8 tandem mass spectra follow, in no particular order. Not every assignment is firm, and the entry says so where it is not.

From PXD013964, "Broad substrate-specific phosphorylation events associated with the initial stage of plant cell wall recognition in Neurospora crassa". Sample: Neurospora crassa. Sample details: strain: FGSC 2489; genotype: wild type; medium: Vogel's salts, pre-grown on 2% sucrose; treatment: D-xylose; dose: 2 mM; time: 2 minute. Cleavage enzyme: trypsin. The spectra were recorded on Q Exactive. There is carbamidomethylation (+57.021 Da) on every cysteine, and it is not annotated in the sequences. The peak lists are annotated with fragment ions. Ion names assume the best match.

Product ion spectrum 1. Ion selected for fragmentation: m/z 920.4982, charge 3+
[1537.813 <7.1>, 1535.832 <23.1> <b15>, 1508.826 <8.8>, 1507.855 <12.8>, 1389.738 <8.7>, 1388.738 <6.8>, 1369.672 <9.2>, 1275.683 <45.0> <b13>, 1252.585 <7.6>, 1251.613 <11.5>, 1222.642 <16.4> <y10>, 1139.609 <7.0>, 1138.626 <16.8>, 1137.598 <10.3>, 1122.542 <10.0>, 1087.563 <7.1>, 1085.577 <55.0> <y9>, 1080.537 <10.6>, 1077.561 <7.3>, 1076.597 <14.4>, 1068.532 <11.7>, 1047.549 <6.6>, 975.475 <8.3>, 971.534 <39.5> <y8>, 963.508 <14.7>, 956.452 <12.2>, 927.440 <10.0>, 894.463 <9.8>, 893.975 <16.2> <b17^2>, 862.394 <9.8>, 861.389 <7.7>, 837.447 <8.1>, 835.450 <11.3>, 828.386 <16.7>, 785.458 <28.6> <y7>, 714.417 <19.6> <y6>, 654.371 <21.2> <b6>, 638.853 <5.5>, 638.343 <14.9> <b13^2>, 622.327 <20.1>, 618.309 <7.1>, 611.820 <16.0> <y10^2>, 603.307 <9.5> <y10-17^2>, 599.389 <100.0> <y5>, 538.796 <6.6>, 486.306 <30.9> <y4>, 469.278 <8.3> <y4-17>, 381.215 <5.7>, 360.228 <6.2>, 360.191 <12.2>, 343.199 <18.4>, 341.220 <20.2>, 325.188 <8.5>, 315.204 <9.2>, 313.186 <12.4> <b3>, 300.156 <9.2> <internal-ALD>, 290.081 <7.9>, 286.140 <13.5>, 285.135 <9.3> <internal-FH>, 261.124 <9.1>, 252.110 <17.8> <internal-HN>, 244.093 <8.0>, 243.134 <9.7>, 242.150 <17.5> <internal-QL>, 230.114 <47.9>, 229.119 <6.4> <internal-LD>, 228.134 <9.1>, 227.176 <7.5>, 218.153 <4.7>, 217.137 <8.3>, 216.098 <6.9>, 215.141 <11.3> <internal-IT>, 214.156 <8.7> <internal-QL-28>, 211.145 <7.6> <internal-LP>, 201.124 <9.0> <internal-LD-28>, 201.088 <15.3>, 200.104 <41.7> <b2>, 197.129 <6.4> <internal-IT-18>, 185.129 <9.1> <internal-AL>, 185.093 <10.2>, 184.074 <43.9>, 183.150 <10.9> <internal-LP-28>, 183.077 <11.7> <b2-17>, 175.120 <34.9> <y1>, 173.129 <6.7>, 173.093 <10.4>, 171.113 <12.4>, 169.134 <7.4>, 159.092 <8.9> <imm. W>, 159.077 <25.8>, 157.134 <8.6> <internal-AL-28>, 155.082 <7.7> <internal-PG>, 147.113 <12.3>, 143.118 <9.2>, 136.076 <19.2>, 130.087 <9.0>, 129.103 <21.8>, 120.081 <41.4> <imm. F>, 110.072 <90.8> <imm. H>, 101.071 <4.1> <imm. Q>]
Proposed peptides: {"AQLQGRPGPAALDIFHNWADLPITR with an M+2 precursor": "99%"}
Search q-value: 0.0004

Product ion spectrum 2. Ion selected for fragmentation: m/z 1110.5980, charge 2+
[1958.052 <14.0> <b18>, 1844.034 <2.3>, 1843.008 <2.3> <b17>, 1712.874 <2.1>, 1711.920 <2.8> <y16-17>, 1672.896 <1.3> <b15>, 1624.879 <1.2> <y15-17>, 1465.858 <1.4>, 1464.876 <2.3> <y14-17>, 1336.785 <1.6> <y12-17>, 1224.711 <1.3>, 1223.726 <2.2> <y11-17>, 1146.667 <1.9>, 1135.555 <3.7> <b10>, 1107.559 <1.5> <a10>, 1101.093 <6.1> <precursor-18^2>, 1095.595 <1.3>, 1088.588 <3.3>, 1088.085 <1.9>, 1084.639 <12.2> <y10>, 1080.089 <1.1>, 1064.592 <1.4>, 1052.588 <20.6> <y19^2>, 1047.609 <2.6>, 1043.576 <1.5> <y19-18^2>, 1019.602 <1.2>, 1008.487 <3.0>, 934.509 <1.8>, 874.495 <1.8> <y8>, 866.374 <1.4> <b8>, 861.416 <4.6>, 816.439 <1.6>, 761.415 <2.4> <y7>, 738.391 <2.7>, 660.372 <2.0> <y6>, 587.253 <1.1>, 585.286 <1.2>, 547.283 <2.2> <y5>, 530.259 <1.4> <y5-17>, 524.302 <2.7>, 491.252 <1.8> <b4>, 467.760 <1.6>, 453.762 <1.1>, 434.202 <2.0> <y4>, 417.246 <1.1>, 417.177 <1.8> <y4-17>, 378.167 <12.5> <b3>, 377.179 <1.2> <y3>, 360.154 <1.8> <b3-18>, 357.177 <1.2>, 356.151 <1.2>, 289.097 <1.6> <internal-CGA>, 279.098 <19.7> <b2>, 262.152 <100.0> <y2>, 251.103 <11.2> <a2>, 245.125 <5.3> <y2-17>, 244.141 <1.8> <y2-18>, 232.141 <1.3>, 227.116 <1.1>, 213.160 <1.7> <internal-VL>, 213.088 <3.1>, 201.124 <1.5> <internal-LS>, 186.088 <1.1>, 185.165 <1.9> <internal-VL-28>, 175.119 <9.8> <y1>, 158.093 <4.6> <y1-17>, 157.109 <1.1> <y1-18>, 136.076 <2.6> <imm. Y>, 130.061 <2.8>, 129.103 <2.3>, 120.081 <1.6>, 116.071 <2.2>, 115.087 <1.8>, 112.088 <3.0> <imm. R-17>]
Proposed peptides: {"DYVLSCGALRPLLTLLGDSR with an M+1 precursor": "99%"}
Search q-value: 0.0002

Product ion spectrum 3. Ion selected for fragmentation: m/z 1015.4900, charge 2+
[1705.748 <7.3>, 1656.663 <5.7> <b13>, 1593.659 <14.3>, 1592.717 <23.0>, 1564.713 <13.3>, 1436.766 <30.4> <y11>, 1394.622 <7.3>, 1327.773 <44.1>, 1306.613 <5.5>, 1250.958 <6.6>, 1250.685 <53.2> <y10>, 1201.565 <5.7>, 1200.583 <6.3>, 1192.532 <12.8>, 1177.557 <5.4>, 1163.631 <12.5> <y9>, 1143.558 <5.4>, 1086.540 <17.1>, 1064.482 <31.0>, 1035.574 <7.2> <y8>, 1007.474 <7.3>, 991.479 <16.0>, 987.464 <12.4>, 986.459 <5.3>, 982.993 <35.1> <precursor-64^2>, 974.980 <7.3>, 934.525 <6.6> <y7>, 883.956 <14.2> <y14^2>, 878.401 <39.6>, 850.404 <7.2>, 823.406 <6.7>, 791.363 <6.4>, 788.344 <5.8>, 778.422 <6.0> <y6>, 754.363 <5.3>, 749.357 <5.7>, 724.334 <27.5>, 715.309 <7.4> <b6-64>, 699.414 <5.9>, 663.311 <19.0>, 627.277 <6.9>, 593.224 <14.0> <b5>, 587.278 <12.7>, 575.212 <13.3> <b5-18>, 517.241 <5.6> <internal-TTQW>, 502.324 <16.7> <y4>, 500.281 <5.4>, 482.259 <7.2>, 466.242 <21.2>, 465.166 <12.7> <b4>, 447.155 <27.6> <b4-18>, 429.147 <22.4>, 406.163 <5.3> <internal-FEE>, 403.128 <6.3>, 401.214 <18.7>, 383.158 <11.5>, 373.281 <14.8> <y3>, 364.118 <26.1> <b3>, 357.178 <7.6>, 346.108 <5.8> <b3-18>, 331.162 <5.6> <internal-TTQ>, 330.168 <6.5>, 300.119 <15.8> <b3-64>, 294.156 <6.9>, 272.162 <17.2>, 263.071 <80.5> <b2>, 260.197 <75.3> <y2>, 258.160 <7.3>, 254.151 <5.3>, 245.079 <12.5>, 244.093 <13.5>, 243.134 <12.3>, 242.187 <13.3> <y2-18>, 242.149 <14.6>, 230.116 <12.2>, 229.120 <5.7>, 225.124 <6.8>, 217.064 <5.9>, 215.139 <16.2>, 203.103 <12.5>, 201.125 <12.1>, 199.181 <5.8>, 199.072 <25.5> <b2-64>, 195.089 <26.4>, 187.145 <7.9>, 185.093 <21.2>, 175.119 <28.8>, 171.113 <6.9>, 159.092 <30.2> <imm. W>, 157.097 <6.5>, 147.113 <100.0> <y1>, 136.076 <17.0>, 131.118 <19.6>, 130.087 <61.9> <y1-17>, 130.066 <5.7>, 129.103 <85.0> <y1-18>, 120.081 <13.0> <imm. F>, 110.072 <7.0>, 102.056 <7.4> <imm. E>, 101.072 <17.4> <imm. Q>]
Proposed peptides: {"M(ox)DTTQWSQTRFEEIIK with an M+1 precursor": "99%"}
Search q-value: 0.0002

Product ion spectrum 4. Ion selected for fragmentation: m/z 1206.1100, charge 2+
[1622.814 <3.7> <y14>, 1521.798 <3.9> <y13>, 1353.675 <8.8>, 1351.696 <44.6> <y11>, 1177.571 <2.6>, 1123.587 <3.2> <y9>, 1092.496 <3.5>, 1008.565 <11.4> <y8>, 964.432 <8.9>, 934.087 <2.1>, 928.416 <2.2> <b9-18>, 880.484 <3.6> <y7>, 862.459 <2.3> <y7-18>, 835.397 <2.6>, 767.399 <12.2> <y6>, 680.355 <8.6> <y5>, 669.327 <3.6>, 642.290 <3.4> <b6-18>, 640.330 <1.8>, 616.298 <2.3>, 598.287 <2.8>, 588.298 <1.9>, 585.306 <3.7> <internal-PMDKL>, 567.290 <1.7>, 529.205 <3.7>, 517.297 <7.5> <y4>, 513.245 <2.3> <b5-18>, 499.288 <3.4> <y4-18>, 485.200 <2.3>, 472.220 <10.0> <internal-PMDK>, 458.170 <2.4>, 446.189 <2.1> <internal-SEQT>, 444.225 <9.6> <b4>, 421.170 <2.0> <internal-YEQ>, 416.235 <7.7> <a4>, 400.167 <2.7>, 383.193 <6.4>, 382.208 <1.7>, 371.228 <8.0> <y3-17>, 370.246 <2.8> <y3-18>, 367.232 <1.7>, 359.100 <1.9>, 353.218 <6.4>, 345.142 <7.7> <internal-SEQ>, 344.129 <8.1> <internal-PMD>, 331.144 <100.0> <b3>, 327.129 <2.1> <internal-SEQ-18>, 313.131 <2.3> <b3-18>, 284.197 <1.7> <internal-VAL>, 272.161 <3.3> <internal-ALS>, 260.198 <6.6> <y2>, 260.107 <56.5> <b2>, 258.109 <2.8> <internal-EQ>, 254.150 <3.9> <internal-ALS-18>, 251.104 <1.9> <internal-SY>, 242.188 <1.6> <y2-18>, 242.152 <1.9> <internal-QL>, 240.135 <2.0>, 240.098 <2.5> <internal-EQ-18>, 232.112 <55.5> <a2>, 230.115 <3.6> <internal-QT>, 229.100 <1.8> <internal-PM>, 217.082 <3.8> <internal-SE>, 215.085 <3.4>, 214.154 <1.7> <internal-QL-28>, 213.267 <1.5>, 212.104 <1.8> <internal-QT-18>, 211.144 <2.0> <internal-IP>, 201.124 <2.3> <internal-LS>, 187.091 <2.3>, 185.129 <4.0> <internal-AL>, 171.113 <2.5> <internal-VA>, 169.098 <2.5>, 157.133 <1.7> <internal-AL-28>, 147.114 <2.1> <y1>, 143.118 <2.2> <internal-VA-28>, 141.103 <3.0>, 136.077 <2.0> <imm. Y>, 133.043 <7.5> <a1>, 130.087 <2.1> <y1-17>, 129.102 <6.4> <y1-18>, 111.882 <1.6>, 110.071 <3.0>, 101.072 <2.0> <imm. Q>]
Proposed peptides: {"CVALSEQTGIPMDKLSYEQLK with an M+1 precursor": "99%"}
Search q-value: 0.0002

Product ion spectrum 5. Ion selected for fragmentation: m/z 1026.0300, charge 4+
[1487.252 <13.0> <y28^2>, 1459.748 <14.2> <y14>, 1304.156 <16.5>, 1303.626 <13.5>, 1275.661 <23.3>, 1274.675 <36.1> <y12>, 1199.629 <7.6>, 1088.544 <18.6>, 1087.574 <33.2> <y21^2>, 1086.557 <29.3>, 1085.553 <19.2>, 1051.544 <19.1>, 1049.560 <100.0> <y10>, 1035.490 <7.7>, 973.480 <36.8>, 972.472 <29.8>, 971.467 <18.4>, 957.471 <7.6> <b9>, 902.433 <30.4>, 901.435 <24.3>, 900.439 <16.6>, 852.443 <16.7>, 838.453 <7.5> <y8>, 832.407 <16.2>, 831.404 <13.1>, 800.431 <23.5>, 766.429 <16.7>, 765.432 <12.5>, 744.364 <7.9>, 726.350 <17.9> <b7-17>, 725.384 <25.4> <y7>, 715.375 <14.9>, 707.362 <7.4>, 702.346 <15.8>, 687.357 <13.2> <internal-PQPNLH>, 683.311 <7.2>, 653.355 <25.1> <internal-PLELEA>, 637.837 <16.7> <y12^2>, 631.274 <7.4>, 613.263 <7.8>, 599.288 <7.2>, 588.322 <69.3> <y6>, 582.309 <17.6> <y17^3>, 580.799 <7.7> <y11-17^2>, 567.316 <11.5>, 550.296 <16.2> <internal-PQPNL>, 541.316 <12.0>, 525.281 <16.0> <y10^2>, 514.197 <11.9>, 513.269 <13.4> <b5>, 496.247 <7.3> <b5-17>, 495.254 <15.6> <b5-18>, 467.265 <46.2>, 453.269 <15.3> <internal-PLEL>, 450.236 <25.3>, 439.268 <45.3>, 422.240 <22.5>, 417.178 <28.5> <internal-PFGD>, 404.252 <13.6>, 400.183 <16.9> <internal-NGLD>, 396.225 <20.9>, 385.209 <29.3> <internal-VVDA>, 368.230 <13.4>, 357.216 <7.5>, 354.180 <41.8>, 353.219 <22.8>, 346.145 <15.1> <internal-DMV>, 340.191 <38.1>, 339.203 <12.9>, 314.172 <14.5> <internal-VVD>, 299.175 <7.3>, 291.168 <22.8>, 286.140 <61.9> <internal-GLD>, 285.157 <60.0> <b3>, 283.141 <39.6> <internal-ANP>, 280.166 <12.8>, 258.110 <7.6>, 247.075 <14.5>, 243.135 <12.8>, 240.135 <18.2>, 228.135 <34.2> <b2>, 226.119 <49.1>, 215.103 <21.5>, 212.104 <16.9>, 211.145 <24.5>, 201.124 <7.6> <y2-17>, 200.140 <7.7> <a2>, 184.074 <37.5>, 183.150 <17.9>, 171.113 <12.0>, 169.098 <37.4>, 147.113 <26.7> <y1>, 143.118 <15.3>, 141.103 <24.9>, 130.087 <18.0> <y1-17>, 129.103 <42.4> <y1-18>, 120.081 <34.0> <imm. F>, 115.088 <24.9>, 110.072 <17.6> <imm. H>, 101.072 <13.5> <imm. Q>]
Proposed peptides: {"LNGLDMVVDAVPLELEAFKPFGDAVANPQPNLHPAMAAK with an M+1 precursor": "90%"}
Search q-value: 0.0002

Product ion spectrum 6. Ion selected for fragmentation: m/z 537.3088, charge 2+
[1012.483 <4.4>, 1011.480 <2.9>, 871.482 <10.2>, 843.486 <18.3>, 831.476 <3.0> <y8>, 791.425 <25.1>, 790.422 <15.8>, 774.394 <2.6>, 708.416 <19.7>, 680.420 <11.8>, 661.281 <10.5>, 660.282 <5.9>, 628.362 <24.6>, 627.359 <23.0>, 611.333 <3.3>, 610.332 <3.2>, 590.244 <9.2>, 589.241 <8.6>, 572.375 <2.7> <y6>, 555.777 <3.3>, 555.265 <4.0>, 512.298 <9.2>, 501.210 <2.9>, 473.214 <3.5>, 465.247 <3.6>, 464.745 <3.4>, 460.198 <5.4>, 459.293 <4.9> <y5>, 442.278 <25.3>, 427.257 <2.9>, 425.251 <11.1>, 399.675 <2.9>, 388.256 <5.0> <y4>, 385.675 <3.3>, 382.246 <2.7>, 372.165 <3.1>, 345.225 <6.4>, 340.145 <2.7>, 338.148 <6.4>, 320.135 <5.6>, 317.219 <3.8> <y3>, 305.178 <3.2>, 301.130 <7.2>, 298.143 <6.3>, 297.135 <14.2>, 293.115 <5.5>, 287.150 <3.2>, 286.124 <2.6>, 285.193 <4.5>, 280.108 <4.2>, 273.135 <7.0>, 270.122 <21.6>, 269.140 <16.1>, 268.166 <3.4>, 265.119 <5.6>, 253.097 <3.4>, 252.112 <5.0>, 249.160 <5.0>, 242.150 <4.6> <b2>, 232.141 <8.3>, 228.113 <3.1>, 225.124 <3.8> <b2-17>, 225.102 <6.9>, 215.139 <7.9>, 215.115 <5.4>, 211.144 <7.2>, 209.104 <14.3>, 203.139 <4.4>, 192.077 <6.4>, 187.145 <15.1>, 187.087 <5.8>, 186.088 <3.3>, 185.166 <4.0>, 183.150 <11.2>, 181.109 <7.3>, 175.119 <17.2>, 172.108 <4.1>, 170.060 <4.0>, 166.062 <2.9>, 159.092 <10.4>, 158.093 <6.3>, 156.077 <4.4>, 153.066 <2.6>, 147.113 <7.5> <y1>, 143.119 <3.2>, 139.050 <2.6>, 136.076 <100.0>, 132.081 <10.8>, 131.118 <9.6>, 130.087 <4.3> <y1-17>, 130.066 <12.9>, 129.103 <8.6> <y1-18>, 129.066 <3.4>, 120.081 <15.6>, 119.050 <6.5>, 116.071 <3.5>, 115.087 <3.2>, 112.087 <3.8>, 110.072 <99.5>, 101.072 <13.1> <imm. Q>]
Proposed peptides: {"LQQMLAAGIK with an M+1 precursor": "75%"}

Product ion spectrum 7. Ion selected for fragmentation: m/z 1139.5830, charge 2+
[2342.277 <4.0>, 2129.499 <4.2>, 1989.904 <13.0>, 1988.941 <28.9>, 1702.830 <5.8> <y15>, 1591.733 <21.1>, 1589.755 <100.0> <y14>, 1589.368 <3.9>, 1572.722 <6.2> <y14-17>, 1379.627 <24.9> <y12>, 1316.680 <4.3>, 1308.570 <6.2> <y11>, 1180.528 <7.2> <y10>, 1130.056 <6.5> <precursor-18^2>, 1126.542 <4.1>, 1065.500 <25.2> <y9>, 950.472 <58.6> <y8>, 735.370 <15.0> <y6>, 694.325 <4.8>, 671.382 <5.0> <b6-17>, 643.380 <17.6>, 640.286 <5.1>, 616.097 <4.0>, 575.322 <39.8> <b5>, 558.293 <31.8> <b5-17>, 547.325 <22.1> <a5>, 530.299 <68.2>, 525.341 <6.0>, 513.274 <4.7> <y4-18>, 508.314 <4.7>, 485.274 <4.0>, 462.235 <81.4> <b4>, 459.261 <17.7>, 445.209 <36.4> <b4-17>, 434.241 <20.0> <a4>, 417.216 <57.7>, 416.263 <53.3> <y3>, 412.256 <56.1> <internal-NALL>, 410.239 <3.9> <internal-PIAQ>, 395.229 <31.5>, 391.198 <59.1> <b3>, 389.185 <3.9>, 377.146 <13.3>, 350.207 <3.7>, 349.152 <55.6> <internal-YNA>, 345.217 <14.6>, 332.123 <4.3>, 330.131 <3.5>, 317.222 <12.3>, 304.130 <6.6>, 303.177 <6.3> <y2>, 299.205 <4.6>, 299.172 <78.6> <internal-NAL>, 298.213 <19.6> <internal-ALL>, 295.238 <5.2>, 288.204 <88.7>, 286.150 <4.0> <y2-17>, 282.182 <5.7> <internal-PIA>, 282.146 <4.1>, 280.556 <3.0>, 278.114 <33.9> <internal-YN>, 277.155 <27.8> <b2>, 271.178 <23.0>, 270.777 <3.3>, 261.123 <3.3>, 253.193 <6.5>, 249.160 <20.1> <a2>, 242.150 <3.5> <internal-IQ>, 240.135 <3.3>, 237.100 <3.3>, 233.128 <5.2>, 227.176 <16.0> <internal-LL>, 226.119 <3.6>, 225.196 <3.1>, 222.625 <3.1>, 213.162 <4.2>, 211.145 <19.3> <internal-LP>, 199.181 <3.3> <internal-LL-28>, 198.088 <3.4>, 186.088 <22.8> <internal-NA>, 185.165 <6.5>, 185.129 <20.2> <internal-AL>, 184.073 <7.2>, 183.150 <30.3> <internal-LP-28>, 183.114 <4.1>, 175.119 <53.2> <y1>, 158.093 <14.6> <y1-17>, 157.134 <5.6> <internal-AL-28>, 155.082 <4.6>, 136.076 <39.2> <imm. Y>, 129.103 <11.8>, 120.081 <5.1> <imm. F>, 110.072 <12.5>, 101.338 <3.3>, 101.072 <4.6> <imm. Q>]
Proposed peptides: {"LYNALLPIAQDDSQGFDIQR with an M+1 precursor": "99%"}
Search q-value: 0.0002

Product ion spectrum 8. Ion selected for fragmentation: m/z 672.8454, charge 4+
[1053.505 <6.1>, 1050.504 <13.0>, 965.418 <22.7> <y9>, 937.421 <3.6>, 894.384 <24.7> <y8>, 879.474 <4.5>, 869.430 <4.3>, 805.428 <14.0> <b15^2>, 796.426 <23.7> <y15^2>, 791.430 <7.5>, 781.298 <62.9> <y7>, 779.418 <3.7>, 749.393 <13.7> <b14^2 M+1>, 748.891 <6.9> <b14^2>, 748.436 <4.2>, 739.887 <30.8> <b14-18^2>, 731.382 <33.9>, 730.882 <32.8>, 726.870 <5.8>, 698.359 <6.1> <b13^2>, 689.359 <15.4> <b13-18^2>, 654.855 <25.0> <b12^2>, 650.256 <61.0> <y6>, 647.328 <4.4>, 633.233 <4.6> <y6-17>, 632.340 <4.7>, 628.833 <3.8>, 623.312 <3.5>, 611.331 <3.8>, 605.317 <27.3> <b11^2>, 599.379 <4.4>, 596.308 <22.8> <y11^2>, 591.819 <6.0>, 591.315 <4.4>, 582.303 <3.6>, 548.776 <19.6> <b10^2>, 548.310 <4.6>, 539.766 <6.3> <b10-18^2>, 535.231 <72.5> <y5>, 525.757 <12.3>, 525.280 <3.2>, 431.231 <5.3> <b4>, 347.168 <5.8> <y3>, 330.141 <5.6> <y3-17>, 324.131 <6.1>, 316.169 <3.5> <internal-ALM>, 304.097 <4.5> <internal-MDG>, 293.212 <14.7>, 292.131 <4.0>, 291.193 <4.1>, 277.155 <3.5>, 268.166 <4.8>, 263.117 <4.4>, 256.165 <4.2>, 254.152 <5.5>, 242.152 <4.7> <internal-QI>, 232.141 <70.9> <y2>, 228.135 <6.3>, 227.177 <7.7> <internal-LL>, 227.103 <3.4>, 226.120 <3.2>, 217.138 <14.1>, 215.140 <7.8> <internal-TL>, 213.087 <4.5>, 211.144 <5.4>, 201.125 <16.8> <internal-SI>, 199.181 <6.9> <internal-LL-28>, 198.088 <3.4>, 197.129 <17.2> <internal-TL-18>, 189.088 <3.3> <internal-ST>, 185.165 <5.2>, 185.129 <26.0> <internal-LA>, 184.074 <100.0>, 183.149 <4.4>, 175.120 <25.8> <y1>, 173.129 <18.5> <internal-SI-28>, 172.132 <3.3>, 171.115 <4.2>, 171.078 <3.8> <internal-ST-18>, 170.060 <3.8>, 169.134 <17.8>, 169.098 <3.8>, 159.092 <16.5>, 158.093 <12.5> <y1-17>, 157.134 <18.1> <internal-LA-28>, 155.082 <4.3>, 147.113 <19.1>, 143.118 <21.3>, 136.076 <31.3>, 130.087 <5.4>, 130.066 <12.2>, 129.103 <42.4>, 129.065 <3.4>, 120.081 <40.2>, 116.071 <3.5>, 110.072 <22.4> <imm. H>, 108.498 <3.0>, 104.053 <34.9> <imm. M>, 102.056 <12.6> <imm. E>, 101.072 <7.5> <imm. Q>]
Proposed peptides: {"SSKQEQIHASIVSTLLALMDGMDGR with an M+1 precursor": "99%"}
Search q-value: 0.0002